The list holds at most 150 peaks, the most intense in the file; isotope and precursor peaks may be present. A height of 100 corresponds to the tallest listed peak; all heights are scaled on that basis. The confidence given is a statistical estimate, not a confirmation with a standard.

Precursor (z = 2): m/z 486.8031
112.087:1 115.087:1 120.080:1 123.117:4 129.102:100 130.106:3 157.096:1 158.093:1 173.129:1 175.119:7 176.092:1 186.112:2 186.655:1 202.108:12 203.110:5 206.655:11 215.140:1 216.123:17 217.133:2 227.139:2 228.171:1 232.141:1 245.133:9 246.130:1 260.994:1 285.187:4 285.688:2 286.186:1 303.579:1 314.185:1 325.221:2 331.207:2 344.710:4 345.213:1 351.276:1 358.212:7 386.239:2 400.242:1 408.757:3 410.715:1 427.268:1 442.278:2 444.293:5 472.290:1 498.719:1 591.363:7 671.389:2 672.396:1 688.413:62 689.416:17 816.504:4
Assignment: GVKPFIVGR
Estimated confidence: high
Modified residues: none
Elemental formula: C46H77N13O10
Calculated mass: 971.5916 Da
Error: +0.0 ppm
Bonds covered: 7 of 8
Taxon: Pyrococcus furiosus
Measured neutral mass: 971.592 Da
Order not fixed by the main ion series: G1-V2
Peak identities:
  112.087 Imm-R-17
  120.080 Imm-F
  129.102 a2
  130.106 a2 isotope
  157.096 b2
  158.093 y1-17
  175.119 y1
  228.171 internal-VK
  232.141 y2
  285.187 b3
  314.185 y3-17
  325.221 internal-VKP
  331.207 y3
  344.710 y6^2
  345.213 y6^2 isotope
  358.212 internal-PFI
  400.242 y7-17^2
  408.757 y7^2
  427.268 y4-17
  444.293 y4
  472.290 internal-VKPF
  591.363 y5
  671.389 y6-17
  672.396 y6-17 isotope
  688.413 y6
  689.416 y6 isotope
  816.504 y7

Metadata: organism=Pyrococcus furiosus. Conditions of this sample: strain: HisOnly; material: His-tag affinity eluate from cell lysate; genotype: plasmid expressing 6xHis-tag only; treatment: pulldown bait: His-tag only (control); time: 12 hours growth; medium: half-strength SME with yeast extract, peptone, pyruvate; setting: 95 °C, anaerobic. The protein sample was treated with trypsin for digestion. Measured on Q Exactive HF.